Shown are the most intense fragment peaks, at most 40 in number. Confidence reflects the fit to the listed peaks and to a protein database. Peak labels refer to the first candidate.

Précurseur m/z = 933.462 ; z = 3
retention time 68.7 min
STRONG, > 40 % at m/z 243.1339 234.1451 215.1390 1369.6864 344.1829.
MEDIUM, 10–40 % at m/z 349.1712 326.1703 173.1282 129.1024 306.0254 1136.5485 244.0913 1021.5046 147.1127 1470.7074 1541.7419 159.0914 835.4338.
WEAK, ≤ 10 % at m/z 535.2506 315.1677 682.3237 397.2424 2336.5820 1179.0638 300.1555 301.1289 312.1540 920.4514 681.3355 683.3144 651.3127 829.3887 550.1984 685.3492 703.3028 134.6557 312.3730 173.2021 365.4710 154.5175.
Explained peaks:
147.1127 y1
234.1451 y2
349.1712 y3
535.2506 y4
682.3237 y5
829.3887 y6
1369.6864 y11
685.3492 y11^2
1470.7074 y12
1541.7419 y13
920.4514 y16^2
243.1339 b2
344.1829 b3
129.1024 y1-H2O
326.1703 b3-H2O
215.1390 a2
244.0913 internal NE
301.1289 internal WN
315.1677 internal TVN
159.0914 immonium W
Peptide call: IETVNESWNALATPSDKLFFWN[Deamidated]SK
Confidence in the match: firm, 99%
Modifications: deamidation on N22
Theoretical neutral mass: 2797.3599 Da
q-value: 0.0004
Protein: Cytoplasmic aconitate hydratase (ACO1, P21399)
Species: Homo sapiens
Measured neutral mass: 2797.364 Da
Order not shown by the fragments: I1-E2, V4-W8, N9-L11, P14-L18

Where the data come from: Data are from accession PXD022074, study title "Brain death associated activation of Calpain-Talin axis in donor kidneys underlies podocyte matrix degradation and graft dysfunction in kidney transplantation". Sample organism: Homo sapiens. Sample details: run type: fraction series; material: kidney cortex biopsy, pooled; fraction: gel slice 08. The peptides come from proteins digested with trypsin. Analysis was carried out on Q Exactive HF.